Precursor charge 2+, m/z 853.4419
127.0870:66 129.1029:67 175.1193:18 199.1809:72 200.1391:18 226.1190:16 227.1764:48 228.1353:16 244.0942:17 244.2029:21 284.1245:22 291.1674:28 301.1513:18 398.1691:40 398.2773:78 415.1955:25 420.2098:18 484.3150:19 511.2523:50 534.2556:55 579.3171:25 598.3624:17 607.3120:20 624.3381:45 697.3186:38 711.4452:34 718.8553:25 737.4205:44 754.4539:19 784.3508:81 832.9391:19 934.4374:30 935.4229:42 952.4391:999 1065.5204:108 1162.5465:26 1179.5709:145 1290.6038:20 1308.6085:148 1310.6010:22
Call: LLK[Carbamyl]ENLPASYNEGSK
Confidence in the match: strong
PTMs: carbamylation on K3
Theoretical neutral mass: 1704.8683 Da
Bonds covered: 10 of 14
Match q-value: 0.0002
Measured neutral mass: 1704.869 Da
Stretches of unproven order: P7-A8, G13-K15
Ions assigned:
127.0870 66 n/a
129.1029 67 y1-H2O
175.1193 18 n/a
199.1809 72 a2
200.1391 18 int NL-CO
226.1190 16 n/a
227.1764 48 b2
228.1353 16 int NL
244.0942 17 int EN
244.2029 21 n/a
284.1245 22 n/a
291.1674 28 y3
301.1513 18 int K[Carbamyl]E
398.1691 40 n/a
398.2773 78 b3
415.1955 25 int K[Carbamyl]EN
420.2098 18 y4
484.3150 19 n/a
511.2523 50 n/a
534.2556 55 y5
579.3171 25 n/a
598.3624 17 n/a
607.3120 20 n/a
624.3381 45 b5-NH3
697.3186 38 y6
711.4452 34 n/a
718.8553 25 n/a
737.4205 44 b6-NH3
754.4539 19 b6
784.3508 81 y7
832.9391 19 n/a
934.4374 30 y9-H2O
935.4229 42 y9-NH3
952.4391 999 y9
1065.5204 108 y10
1162.5465 26 y11-NH3
1179.5709 145 y11
1290.6038 20 y12-H2O
1308.6085 148 y12
1310.6010 22 n/a

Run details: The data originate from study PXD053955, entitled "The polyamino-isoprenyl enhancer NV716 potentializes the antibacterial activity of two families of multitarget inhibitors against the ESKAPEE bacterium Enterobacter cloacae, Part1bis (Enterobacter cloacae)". Sample from Enterobacter cloacae. Sample details: strain: ATCC 23355; material: cell lysate; extract: streptavidin enrichment of click-labelled proteins. Protease for the digest: trypsin. Data acquired on Q Exactive Plus. Processing: isotope clusters collapsed and converted to charge 1; other peaks left as measured.